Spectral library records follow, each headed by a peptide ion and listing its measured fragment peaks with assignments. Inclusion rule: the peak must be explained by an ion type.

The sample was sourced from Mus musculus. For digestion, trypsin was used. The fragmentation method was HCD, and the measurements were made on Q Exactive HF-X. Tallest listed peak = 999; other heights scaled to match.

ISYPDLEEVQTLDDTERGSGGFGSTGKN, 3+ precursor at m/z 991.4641
213.087 558 internal PD
261.155 133 y2
287.171 105 internal TGK
318.178 186 y3
326.170 371 internal PDL
346.176 451 b3-H2O
376.150 154 internal YPD
419.226 116 y4
455.213 374 internal PDLE
558.252 143 b5-H2O
563.279 202 y6
584.255 461 internal PDLEE
677.822 104 y14++
683.324 323 internal PDLEEV
735.336 136 y15++
792.847 136 y16++
870.408 999 y25+++
924.762 547 y26+++
1013.476 529 y20++
1077.999 662 y21++
1134.011 287 y22-NH3++
1142.525 751 y22++
1199.067 497 y23++
1256.578 481 y24++
1296.575 660 y25-NH3++
1354.637 216 y14
1469.657 192 y15
1584.693 139 y16
1798.844 114 y18
Confidence: near certain

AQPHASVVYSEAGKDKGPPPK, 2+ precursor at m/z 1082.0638
200.103 142 b2
207.125 68 internal PH-CO
235.119 243 internal PH
306.156 116 internal PHA
341.218 115 y3
393.186 60 internal PHAS
434.215 159 b4
438.271 253 y4
477.257 73 a5
492.258 68 internal PHASV
495.292 239 y5
505.251 270 b5
591.324 92 internal PHASVV
592.278 117 b6
623.387 253 y6
673.343 172 b7-H2O
691.352 161 b7
738.413 84 y7
790.420 222 b8
982.516 999 y19++
994.569 130 y10
1073.060 169 parent-H2O++
1123.607 71 y11
1169.551 50 b11
1210.647 173 y12
1373.707 285 y13
1472.774 269 y14
1540.725 101 b15
1571.842 89 y15
1658.871 262 y16
1668.839 78 b16
1725.863 70 b17
1729.918 137 y17
Confidence: near certain

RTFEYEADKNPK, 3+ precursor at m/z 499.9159
129.102 687 y1-H2O
136.076 999 immonium Y
147.113 229 y1
244.166 300 y2
405.224 219 b3
506.273 111 a4
534.267 881 b4
601.332 180 y5
672.367 332 y6
697.330 358 b5
801.403 103 y7
826.373 178 b6
1012.434 76 b8
Confidence: near certain

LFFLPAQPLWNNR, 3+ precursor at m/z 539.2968
120.081 999 immonium F
169.097 198 internal PA
175.119 225 y1
183.150 212 internal LP-CO
211.145 99 internal LP
233.166 353 a2
261.160 396 b2
297.155 191 internal PAQ
400.213 71 y6++
403.202 125 y3
408.229 333 b3
410.240 71 internal LPAQ
521.315 131 b4
589.286 383 y4
702.367 213 y5
799.421 689 y6
817.454 62 b7
Confidence: near certain